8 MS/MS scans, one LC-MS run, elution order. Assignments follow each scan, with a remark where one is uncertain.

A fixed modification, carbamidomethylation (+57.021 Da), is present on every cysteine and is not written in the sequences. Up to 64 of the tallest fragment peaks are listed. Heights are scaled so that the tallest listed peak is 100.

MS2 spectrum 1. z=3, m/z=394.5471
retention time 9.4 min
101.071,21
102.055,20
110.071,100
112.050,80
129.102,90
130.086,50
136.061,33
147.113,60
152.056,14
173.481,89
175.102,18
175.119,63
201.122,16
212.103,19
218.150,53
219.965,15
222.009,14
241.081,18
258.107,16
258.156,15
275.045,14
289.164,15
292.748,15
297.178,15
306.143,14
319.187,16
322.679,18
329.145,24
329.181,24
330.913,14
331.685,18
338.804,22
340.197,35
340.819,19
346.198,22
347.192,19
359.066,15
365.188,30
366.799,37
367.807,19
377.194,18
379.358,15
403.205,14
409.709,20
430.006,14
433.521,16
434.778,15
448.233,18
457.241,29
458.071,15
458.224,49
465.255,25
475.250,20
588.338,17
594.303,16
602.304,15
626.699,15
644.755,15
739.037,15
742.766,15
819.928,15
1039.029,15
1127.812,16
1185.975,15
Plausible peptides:
#1 HKAQELQEAK [0.98]
Formula: C50H84N16O17
Residues the ladder does not order: H1-Q4
Ion assignments:
101.071,21 imm(Q)
102.055,20 imm(E)
110.071,100 imm(H)
112.050,80 ?
129.102,90 y1-H2O
130.086,50 y1-NH3
136.061,33 ?
147.113,60 y1
152.056,14 ?
173.481,89 ?
175.102,18 ?
175.119,63 ?
201.122,16 y2-NH3
212.103,19 ?
218.150,53 y2
219.965,15 ?
222.009,14 ?
241.081,18 ?
258.107,16 ?
258.156,15 ?
275.045,14 ?
289.164,15 ?
292.748,15 ?
297.178,15 ?
306.143,14 ?
319.187,16 b3-H2O
322.679,18 ?
329.145,24 internal AQE
329.181,24 y3-H2O
330.913,14 ?
331.685,18 ?
338.804,22 ?
340.197,35 ?
340.819,19 ?
346.198,22 ?
347.192,19 y3
359.066,15 ?
365.188,30 ?
366.799,37 ?
367.807,19 ?
377.194,18 ?
379.358,15 ?
403.205,14 ?
409.709,20 b7-NH3++
430.006,14 ?
433.521,16 ?
434.778,15 ?
448.233,18 b4-NH3
457.241,29 y4-H2O
458.071,15 ?
458.224,49 y4-NH3
465.255,25 b4
475.250,20 y4
588.338,17 y5
594.303,16 b5
602.304,15 ?
626.699,15 ?
644.755,15 ?
739.037,15 ?
742.766,15 ?
819.928,15 ?
1039.029,15 ?
1127.812,16 ?
1185.975,15 ?

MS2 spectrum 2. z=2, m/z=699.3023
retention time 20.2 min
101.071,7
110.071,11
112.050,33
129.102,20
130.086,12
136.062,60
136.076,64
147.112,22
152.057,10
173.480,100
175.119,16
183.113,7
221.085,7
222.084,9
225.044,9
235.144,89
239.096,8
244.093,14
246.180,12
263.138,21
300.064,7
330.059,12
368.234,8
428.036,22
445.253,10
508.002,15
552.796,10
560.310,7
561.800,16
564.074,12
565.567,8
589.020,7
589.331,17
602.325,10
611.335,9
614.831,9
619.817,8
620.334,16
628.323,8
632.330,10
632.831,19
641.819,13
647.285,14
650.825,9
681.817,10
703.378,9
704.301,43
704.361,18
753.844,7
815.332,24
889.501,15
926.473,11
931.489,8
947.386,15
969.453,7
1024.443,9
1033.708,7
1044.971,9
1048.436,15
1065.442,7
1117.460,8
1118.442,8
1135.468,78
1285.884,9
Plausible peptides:
#1 YVSTDQGGTY(+79.97)VK [0.98]
Formula: C58H89N14O24P
Residues the ladder does not order: Y1-V2, D5-Q6, G8-Y10
Ion assignments:
101.071,7 imm(Q)
110.071,11 ?
112.050,33 ?
129.102,20 y1-H2O
130.086,12 y1-NH3
136.062,60 ?
136.076,64 imm(Y)
147.112,22 y1
152.057,10 ?
173.480,100 ?
175.119,16 ?
183.113,7 ?
221.085,7 ?
222.084,9 ?
225.044,9 ?
235.144,89 a2
239.096,8 ?
244.093,14 ?
246.180,12 y2
263.138,21 b2
300.064,7 ?
330.059,12 ?
368.234,8 ?
428.036,22 ?
445.253,10 ?
508.002,15 ?
552.796,10 ?
560.310,7 ?
561.800,16 ?
564.074,12 ?
565.567,8 ?
589.020,7 ?
589.331,17 ?
602.325,10 ?
611.335,9 ?
614.831,9 ?
619.817,8 ?
620.334,16 ?
628.323,8 ?
632.330,10 ?
632.831,19 ?
641.819,13 ?
647.285,14 y5
650.825,9 ?
681.817,10 ?
703.378,9 ?
704.301,43 y6
704.361,18 ?
753.844,7 ?
815.332,24 y7-NH3
889.501,15 ?
926.473,11 ?
931.489,8 ?
947.386,15 y8
969.453,7 ?
1024.443,9 ?
1033.708,7 ?
1044.971,9 ?
1048.436,15 y9
1065.442,7 ?
1117.460,8 y10-H2O
1118.442,8 y10-NH3
1135.468,78 y10
1285.884,9 ?

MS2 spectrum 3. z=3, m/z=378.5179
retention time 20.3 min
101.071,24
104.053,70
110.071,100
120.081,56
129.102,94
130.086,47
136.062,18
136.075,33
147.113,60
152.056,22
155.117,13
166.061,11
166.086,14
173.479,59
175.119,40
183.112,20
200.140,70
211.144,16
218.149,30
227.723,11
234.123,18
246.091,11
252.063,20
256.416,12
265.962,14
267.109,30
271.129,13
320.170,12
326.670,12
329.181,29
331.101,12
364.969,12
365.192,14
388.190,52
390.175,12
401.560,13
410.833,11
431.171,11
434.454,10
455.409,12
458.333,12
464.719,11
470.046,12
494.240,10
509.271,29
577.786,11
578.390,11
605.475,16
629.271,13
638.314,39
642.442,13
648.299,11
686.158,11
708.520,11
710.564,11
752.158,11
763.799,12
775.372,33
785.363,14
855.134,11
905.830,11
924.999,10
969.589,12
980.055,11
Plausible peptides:
#1 MNIHEYQAK [0.95]
Formula: C49H76N14O15S
Residues the ladder does not order: M1-N2, Y6-Q7
Ion assignments:
101.071,24 imm(Q)
104.053,70 imm(M)
110.071,100 imm(H)
120.081,56 ?
129.102,94 y1-H2O
130.086,47 y1-NH3
136.062,18 ?
136.075,33 imm(Y)
147.113,60 y1
152.056,22 ?
155.117,13 ?
166.061,11 ?
166.086,14 ?
173.479,59 ?
175.119,40 ?
183.112,20 ?
200.140,70 y2-H2O
211.144,16 ?
218.149,30 y2
227.723,11 ?
234.123,18 ?
246.091,11 b2
252.063,20 ?
256.416,12 ?
265.962,14 ?
267.109,30 ?
271.129,13 ?
320.170,12 ?
326.670,12 ?
329.181,29 y3-NH3
331.101,12 ?
364.969,12 ?
365.192,14 internal NIH
388.190,52 y6++
390.175,12 ?
401.560,13 ?
410.833,11 ?
431.171,11 ?
434.454,10 ?
455.409,12 ?
458.333,12 ?
464.719,11 ?
470.046,12 ?
494.240,10 ?
509.271,29 y4
577.786,11 ?
578.390,11 ?
605.475,16 ?
629.271,13 ?
638.314,39 y5
642.442,13 ?
648.299,11 ?
686.158,11 ?
708.520,11 ?
710.564,11 ?
752.158,11 ?
763.799,12 ?
775.372,33 y6
785.363,14 ?
855.134,11 ?
905.830,11 ?
924.999,10 ?
969.589,12 ?
980.055,11 ?

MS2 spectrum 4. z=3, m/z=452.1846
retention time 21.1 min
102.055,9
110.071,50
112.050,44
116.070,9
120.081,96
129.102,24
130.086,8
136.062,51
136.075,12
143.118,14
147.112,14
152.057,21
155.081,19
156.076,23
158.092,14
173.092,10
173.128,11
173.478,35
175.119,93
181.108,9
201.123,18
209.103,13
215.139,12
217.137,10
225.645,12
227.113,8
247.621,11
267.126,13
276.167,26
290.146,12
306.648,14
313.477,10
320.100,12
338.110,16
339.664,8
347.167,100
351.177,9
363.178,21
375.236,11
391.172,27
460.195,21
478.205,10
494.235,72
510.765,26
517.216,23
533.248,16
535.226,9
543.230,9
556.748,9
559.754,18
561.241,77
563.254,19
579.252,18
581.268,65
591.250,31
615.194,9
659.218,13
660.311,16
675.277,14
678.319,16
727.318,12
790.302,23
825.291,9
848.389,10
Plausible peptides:
#1 EAAHS(+79.97)TPSFGDR [0.60]
#2 EAAHST(+79.97)PSFGDR [0.35]
The site of the modification is ambiguous.
Ion assignments, assuming the first:
102.055,9 a1
110.071,50 imm(H)
112.050,44 ?
116.070,9 ?
120.081,96 imm(F)
129.102,24 ?
130.086,8 ?
136.062,51 ?
136.075,12 ?
143.118,14 ?
147.112,14 ?
152.057,21 ?
155.081,19 ?
156.076,23 ?
158.092,14 y1-NH3
173.092,10 a2
173.128,11 ?
173.478,35 ?
175.119,93 y1
181.108,9 internal AH-CO
201.123,18 ?
209.103,13 internal AH
215.139,12 ?
217.137,10 ?
225.645,12 ?
227.113,8 ?
247.621,11 y4++
267.126,13 ?
276.167,26 ?
290.146,12 y2
306.648,14 ?
313.477,10 ?
320.100,12 ?
338.110,16 ?
339.664,8 y6++
347.167,100 y3
351.177,9 ?
363.178,21 ?
375.236,11 ?
391.172,27 b4-H2O
460.195,21 ?
478.205,10 b5-H3PO4
494.235,72 y4
510.765,26 ?
517.216,23 ?
533.248,16 ?
535.226,9 ?
543.230,9 ?
556.748,9 ?
559.754,18 ?
561.241,77 ?
563.254,19 y5-H2O
579.252,18 b6-H3PO4
581.268,65 y5
591.250,31 ?
615.194,9 ?
659.218,13 b6-H2O
660.311,16 y6-H2O
675.277,14 ?
678.319,16 y6
727.318,12 ?
790.302,23 ?
825.291,9 ?
848.389,10 y8-H3PO4

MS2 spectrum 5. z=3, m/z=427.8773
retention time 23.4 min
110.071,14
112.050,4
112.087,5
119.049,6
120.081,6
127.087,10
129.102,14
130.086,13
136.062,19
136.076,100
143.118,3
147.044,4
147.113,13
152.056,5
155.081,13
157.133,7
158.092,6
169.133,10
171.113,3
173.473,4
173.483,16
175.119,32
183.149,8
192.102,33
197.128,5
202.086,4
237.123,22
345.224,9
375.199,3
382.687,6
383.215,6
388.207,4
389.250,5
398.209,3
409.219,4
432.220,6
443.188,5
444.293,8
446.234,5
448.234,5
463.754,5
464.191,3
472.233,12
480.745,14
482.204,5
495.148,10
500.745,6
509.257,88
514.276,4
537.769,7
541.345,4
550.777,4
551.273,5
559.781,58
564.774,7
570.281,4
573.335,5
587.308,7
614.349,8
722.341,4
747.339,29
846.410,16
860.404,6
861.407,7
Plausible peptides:
#1 YTGPVCRLCR [0.99]
Formula: C53H88N18O15S2
Residues the ladder does not order: C6-R7, L8-C9
Ion assignments:
110.071,14 ?
112.050,4 ?
112.087,5 imm(R-NH3)
119.049,6 ?
120.081,6 ?
127.087,10 internal GP-CO
129.102,14 ?
130.086,13 ?
136.062,19 ?
136.076,100 imm(Y)
143.118,3 ?
147.044,4 ?
147.113,13 ?
152.056,5 ?
155.081,13 internal GP
157.133,7 ?
158.092,6 y1-NH3
169.133,10 internal PV-CO
171.113,3 ?
173.473,4 ?
173.483,16 ?
175.119,32 y1
183.149,8 ?
192.102,33 ?
197.128,5 internal PV
202.086,4 ?
237.123,22 a2
345.224,9 ?
375.199,3 ?
382.687,6 y5++
383.215,6 ?
388.207,4 ?
389.250,5 ?
398.209,3 ?
409.219,4 ?
432.220,6 y6++
443.188,5 ?
444.293,8 ?
446.234,5 ?
448.234,5 y3
463.754,5 ?
464.191,3 ?
472.233,12 y7-NH3++
480.745,14 y7++
482.204,5 ?
495.148,10 ?
500.745,6 y8-NH3++
509.257,88 y8++
514.276,4 ?
537.769,7 ?
541.345,4 ?
550.777,4 y9-H2O++
551.273,5 y9-NH3++
559.781,58 y9++
564.774,7 ?
570.281,4 ?
573.335,5 ?
587.308,7 y4-NH3
614.349,8 ?
722.341,4 ?
747.339,29 y5-NH3
846.410,16 y6-NH3
860.404,6 ?
861.407,7 ?

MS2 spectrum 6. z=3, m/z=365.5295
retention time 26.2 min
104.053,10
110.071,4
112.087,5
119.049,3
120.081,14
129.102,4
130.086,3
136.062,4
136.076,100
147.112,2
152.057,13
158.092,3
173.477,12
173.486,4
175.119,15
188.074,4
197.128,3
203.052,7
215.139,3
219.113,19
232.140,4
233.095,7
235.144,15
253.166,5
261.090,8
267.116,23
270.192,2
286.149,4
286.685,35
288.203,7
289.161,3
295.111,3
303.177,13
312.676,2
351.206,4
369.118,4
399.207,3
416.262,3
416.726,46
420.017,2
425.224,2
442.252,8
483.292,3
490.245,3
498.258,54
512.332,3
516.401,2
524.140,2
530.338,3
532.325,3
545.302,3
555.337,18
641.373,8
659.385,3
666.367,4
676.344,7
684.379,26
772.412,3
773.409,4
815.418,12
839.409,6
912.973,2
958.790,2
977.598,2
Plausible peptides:
#1 VYMELRAGR [0.98]
Formula: C47H79N15O13S
Residues the ladder does not order: L5-R6
Ion assignments:
104.053,10 imm(M)
110.071,4 ?
112.087,5 imm(R-NH3)
119.049,3 ?
120.081,14 ?
129.102,4 ?
130.086,3 ?
136.062,4 ?
136.076,100 imm(Y)
147.112,2 ?
152.057,13 ?
158.092,3 y1-NH3
173.477,12 ?
173.486,4 ?
175.119,15 y1
188.074,4 ?
197.128,3 ?
203.052,7 ?
215.139,3 ?
219.113,19 ?
232.140,4 y2
233.095,7 internal ME-CO
235.144,15 a2
253.166,5 ?
261.090,8 internal ME
267.116,23 internal YM-CO
270.192,2 internal LR
286.149,4 y3-NH3
286.685,35 y5++
288.203,7 ?
289.161,3 ?
295.111,3 internal YM
303.177,13 y3
312.676,2 ?
351.206,4 y6++
369.118,4 ?
399.207,3 ?
416.262,3 ?
416.726,46 y7++
420.017,2 ?
425.224,2 ?
442.252,8 y4-NH3
483.292,3 ?
490.245,3 ?
498.258,54 y8++
512.332,3 ?
516.401,2 ?
524.140,2 ?
530.338,3 ?
532.325,3 ?
545.302,3 ?
555.337,18 y5-NH3
641.373,8 ?
659.385,3 ?
666.367,4 ?
676.344,7 ?
684.379,26 y6-NH3
772.412,3 ?
773.409,4 ?
815.418,12 y7-NH3
839.409,6 ?
912.973,2 ?
958.790,2 ?
977.598,2 ?

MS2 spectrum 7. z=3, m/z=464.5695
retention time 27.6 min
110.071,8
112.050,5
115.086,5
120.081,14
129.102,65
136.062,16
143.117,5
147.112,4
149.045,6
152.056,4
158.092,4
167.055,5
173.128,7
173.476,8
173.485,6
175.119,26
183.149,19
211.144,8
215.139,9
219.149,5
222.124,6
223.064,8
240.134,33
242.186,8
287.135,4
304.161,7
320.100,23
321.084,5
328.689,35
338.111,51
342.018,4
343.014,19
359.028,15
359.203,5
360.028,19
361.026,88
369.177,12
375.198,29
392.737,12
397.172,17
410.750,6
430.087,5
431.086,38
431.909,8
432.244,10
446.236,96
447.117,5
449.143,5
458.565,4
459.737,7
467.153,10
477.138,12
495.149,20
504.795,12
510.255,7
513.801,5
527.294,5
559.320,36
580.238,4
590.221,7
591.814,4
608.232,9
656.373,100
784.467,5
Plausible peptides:
#1 SFPSSVNNIAAER [0.85]
Formula: C59H94N18O21
Residues the ladder does not order: S1-N8
Ion assignments:
110.071,8 ?
112.050,5 ?
115.086,5 ?
120.081,14 imm(F)
129.102,65 ?
136.062,16 ?
143.117,5 ?
147.112,4 ?
149.045,6 ?
152.056,4 ?
158.092,4 y1-NH3
167.055,5 ?
173.128,7 ?
173.476,8 ?
173.485,6 ?
175.119,26 y1
183.149,19 ?
211.144,8 ?
215.139,9 ?
219.149,5 ?
222.124,6 ?
223.064,8 ?
240.134,33 ?
242.186,8 ?
287.135,4 y2-NH3
304.161,7 y2
320.100,23 ?
321.084,5 ?
328.689,35 ?
338.111,51 ?
342.018,4 ?
343.014,19 ?
359.028,15 ?
359.203,5 ?
360.028,19 ?
361.026,88 ?
369.177,12 ?
375.198,29 y3
392.737,12 ?
397.172,17 ?
410.750,6 ?
430.087,5 ?
431.086,38 ?
431.909,8 ?
432.244,10 ?
446.236,96 y4
447.117,5 ?
449.143,5 ?
458.565,4 precursor-H2O+++
459.737,7 ?
467.153,10 ?
477.138,12 ?
495.149,20 ?
504.795,12 ?
510.255,7 ?
513.801,5 ?
527.294,5 ?
559.320,36 y5
580.238,4 ?
590.221,7 ?
591.814,4 ?
608.232,9 ?
656.373,100 ?
784.467,5 ?

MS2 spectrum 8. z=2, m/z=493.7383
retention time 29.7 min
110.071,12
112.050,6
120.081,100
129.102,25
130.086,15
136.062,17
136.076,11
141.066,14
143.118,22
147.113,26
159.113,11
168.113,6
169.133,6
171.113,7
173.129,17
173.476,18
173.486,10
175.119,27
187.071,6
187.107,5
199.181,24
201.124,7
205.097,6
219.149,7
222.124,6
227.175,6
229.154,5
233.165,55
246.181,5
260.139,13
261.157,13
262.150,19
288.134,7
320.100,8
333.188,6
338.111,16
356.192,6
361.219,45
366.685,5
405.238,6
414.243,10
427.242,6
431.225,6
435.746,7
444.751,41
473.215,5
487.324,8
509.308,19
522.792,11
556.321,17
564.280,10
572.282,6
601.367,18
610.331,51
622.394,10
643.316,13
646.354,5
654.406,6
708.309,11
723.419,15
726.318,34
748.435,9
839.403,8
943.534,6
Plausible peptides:
#1 GT(+79.97)FNAVAVK [0.99]
Formula: C41H68N11O15P
Residues the ladder does not order: G1-T2, A5-A7
Ion assignments:
110.071,12 ?
112.050,6 ?
120.081,100 imm(F)
129.102,25 y1-H2O
130.086,15 y1-NH3
136.062,17 ?
136.076,11 ?
141.066,14 b2-H3PO4
143.118,22 ?
147.113,26 y1
159.113,11 ?
168.113,6 ?
169.133,6 ?
171.113,7 ?
173.129,17 ?
173.476,18 ?
173.486,10 ?
175.119,27 ?
187.071,6 ?
187.107,5 ?
199.181,24 ?
201.124,7 ?
205.097,6 ?
219.149,7 ?
222.124,6 ?
227.175,6 ?
229.154,5 y2-NH3
233.165,55 ?
246.181,5 y2
260.139,13 ?
261.157,13 ?
262.150,19 ?
288.134,7 b3-H3PO4
320.100,8 ?
333.188,6 ?
338.111,16 ?
356.192,6 internal NAVA
361.219,45 ?
366.685,5 ?
405.238,6 ?
414.243,10 ?
427.242,6 ?
431.225,6 ?
435.746,7 ?
444.751,41 precursor-H3PO4++
473.215,5 b5-H3PO4
487.324,8 y5
509.308,19 ?
522.792,11 ?
556.321,17 ?
564.280,10 ?
572.282,6 b6-H3PO4
601.367,18 y6
610.331,51 ?
622.394,10 ?
643.316,13 b7-H3PO4
646.354,5 ?
654.406,6 ?
708.309,11 ?
723.419,15 ?
726.318,34 ?
748.435,9 y7
839.403,8 ?
943.534,6 ?

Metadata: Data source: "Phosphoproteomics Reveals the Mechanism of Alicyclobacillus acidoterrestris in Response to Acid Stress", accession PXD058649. The sample was prepared from Alicyclobacillus acidoterrestris. Recorded for this sample: material: cells; medium: AAM medium. Proteolysis was carried out with trypsin. Instrument: Q Exactive HF (fragmentation by HCD).